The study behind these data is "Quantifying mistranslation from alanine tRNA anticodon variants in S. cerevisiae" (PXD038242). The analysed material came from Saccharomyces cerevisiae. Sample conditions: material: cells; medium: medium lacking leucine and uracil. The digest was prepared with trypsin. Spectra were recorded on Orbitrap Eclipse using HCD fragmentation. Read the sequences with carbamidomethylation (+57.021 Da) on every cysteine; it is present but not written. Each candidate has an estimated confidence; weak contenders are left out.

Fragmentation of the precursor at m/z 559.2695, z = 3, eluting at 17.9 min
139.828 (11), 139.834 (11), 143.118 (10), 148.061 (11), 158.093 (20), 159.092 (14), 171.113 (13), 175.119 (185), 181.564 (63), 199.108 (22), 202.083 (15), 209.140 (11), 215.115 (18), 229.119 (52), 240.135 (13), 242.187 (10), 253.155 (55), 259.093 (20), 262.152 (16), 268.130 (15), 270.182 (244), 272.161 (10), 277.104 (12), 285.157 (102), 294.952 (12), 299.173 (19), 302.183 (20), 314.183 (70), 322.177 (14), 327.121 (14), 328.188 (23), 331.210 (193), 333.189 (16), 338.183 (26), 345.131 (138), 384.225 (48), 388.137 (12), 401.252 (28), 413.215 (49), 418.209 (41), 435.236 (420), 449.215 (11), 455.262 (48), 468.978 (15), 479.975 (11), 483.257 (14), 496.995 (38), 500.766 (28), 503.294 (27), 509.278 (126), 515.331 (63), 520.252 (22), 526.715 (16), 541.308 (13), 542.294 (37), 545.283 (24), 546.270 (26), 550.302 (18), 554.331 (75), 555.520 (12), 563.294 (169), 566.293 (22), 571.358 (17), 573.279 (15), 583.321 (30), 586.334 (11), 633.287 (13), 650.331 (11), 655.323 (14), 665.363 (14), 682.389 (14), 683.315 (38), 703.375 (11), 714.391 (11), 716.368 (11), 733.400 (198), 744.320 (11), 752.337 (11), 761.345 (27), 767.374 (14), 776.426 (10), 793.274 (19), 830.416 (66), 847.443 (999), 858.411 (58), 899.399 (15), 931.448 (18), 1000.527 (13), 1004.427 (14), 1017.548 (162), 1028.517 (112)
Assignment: RYEAYSQQM[+15.9949]K[+42.0106]ASR (strong)
Mods: oxidation on M9 and acetylation on K10; Elemental formula: C70H110N22O24S; Precursor error: +4.9 ppm; Bonds covered: 8 of 12; Organism: Saccharomyces cerevisiae; Precursor neutral mass: 1674.787 Da
Assignments:
mz,ion
175.119,y(1)
262.152,y(2)
333.189,y(3)
503.294,y(4)
650.331,y(5)
449.215,b(3)
520.252,b(4)
683.315,b(5)
158.093,y(1)-NH3
586.334,y(5)-CH4SO
714.391,y(6)-CH4SO
752.337,b(6)-H2O
655.323,a(5)
143.118,K(ac) immonium